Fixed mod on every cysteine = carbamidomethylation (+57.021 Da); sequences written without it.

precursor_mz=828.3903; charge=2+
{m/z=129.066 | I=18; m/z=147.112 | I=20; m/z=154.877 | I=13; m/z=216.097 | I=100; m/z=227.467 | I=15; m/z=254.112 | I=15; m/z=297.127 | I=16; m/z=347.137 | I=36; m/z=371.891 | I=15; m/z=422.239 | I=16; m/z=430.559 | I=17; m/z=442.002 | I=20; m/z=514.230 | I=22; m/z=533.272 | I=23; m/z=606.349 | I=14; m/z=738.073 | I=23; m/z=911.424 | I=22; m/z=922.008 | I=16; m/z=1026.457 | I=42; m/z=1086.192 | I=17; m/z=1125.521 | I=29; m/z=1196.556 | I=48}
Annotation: 147.112: y1; 216.097: b2; 347.137: b3; 422.239: y3; 514.230: b5-17; 533.272: y4-17; 911.424: y7; 1026.457: y8; 1125.521: y9; 1196.556: y10
Peptide candidates:
1. TNMLAVDTMEQFQK [0.99]
PTMs: none; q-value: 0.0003; Protein: Bifunctional glutamate/proline--tRNA ligase (EPRS1, A0A671YUF6)

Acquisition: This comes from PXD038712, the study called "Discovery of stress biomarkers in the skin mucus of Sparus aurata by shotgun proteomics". The biological source of the sample is Sparus aurata. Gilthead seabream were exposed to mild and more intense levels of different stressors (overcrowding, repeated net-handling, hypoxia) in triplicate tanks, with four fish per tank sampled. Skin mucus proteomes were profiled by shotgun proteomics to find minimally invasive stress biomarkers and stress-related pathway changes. Sample conditions: material: skin mucus; treatment: hypoxia. Digestion of the proteins employed trypsin. What were the spectra measured on? Q Exactive.